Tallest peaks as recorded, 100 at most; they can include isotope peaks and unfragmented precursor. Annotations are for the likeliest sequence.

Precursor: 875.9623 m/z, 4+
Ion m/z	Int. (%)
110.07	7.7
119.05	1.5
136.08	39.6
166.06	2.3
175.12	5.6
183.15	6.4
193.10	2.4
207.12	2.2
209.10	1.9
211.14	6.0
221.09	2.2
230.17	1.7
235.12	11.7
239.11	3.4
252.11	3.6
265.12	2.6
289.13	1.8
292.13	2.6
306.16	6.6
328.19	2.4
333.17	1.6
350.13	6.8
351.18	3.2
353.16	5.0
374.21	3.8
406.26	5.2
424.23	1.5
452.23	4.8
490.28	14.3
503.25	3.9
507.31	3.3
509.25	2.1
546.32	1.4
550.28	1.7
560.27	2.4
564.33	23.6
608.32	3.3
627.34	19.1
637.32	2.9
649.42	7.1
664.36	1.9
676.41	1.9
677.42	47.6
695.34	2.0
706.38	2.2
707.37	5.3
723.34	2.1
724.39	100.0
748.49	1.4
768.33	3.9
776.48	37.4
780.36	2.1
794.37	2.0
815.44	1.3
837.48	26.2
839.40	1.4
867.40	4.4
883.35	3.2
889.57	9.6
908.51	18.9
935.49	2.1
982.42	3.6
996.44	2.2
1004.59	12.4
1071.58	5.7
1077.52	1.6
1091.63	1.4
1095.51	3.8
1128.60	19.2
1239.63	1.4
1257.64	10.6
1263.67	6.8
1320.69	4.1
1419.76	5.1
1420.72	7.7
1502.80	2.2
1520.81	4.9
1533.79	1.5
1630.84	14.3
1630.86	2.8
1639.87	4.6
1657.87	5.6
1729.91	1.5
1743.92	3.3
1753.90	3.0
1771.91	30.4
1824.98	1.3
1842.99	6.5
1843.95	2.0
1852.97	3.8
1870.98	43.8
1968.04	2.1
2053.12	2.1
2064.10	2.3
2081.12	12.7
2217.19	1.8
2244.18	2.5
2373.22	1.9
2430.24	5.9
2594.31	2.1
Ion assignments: 175.12 = y1 | 306.16 = y2 | 490.28 = y4 | 627.34 = y5 | 724.39 = y6 | 837.48 = y7 | 908.51 = y8 | 1071.58 = y9 | 1128.60 = y10 | 1257.64 = y11 | 1533.79 = y13 | 1630.84 = y14 | 1729.91 = y15 | 1843.95 = y16 | 406.26 = b1 | 507.31 = b2 | 564.33 = b3 | 677.42 = b4 | 776.48 = b5 | 889.57 = b6 | 1004.59 = b7 | 1091.63 = b8 | 1263.67 = b10 | 1320.69 = b11 | 1419.76 = b12 | 1520.81 = b13 | 1657.87 = b14 | 1771.91 = b15 | 1870.98 = b16 | 1968.04 = b17 | 2081.12 = b18 | 2244.18 = b19 | 2373.22 = b20 | 2430.24 = b21 | 289.13 = y2-NH3 | 707.37 = y6-NH3 | 1239.63 = y11-H2O | 546.32 = b3-H2O | 1502.80 = b13-H2O | 1639.87 = b14-H2O | 1753.90 = b15-H2O | 1852.97 = b16-H2O | 2064.10 = b18-NH3 | 649.42 = a4 | 748.49 = a5 | 1743.92 = a15 | 1842.99 = a16 | 2053.12 = a18 | 183.15 = internal PI-CO | 193.10 = internal GY-CO | 207.12 = internal PH-CO | 209.10 = internal HA | 211.14 = internal PI | 221.09 = internal GY | 235.12 = internal PH | 239.11 = internal TH | 252.11 = internal HN | 292.13 = internal GYA | 328.19 = internal VLD | 350.13 = internal YEG | 351.18 = internal HNV | 353.16 = internal THN | 374.21 = internal PIY | 452.23 = internal VTHN | 503.25 = internal PIYE | 550.28 = internal PHAIM | 560.27 = internal PIYEG | 723.34 = internal PIYEGY | 110.07 = immonium H | 136.08 = immonium Y
Interpretation: (tmtpro)-TTGIVLDSGDGVTHNVPIYEGYALPHAIMR
Assignment confidence: 99%
Next best: none found
Molecular formula: C150[13C]7H247N39[15N]2O47S; Calculated monoisotopic mass: 3499.8094 Da; Error: +3.0 ppm; Matched intensity: 90%; Bond coverage: 27 of 29; Residues whose order the peaks leave open: G9-D10, A27-I28

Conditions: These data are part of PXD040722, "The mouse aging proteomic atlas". Sample from Mus musculus. Experimental condition: strain: C57BL/6J; genotype: wild type; mixed in run: ages 6, 15, 24 and 30 months. Proteins were subjected to digestion with trypsin. The instrument used was Orbitrap Fusion Lumos.